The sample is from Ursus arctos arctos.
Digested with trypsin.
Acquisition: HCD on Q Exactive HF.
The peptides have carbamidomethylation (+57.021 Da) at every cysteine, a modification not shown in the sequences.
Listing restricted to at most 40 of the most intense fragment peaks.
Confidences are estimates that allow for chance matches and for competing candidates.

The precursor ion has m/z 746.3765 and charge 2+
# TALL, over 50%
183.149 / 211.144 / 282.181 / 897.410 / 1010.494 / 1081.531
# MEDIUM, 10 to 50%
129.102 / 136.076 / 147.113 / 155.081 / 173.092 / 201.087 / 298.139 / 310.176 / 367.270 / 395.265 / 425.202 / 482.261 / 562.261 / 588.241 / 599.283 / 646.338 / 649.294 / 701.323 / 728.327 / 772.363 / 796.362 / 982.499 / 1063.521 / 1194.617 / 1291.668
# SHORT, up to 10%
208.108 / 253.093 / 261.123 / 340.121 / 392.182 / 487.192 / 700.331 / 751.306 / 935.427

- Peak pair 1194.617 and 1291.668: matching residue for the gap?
  A difference of 97.051 is observed; it matches proline (P), residue mass 97.053.

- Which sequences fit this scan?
  AEPLALTFSHDYK (prob. 0.99)

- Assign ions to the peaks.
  [(129.102, "y1-H2O"), (136.076, "immonium Y"), (147.113, "y1"), (173.092, "a2"), (183.149, "int(PL-CO)"), (201.087, "b2"), (211.144, "int(PL)"), (253.093, "int(HD)"), (282.181, "int(PLA)"), (298.139, "b3"), (310.176, "y2"), (395.265, "int(PLAL)"), (425.202, "y3"), (482.261, "b5"), (487.192, "int(FSHD)"), (562.261, "y4"), (646.338, "y11²⁺"), (649.294, "y5"), (796.362, "y6"), (897.410, "y7"), (1010.494, "y8"), (1063.521, "y9-H2O"), (1081.531, "y9"), (1194.617, "y10"), (1291.668, "y11")]

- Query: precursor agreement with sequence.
  By calculation the m/z is 746.3775, which means an error of -1.4 ppm.